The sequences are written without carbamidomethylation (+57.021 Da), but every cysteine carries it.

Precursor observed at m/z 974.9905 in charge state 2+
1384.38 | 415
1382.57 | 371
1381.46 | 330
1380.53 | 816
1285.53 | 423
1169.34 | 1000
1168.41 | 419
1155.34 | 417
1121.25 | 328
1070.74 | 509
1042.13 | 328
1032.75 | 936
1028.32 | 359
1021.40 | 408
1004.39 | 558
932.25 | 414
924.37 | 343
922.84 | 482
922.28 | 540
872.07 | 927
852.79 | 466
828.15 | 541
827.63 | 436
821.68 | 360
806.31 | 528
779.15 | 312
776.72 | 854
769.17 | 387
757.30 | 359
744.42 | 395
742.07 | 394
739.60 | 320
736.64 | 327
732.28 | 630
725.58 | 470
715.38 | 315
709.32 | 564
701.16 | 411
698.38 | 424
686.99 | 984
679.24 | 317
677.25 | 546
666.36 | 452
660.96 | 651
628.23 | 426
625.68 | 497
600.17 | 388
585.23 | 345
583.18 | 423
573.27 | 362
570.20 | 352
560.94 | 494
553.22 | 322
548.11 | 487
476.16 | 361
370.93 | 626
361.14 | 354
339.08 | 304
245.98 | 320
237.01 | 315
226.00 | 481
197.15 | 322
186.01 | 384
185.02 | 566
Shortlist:
1. VIELNPDFVEGYNNLGR - high, 90%
Error: -1.3 ppm
Cleavages seen: 6 of 16
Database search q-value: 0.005
Protein match: Tetratricopeptide TPR_2 (Tery_2708, Q111C7)
Position in protein: 165-181
Taxon: Trichodesmium erythraeum
Assignments: [(573.27, "y5"), (922.28, "y8"), (1021.40, "y9"), (1168.41, "y10"), (1380.53, "y12"), (666.36, "b6"), (185.02, "a2"), (1381.46, "y12 M+1")]

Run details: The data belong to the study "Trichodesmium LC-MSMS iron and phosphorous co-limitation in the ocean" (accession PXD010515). Taxonomy: Trichodesmium erythraeum IMS101. Sample conditions: strain: IMS101. Proteolytic enzyme: trypsin. Source instrument: Orbitrap Fusion. Low-resolution MS/MS; allow 0.5 m/z on fragment masses.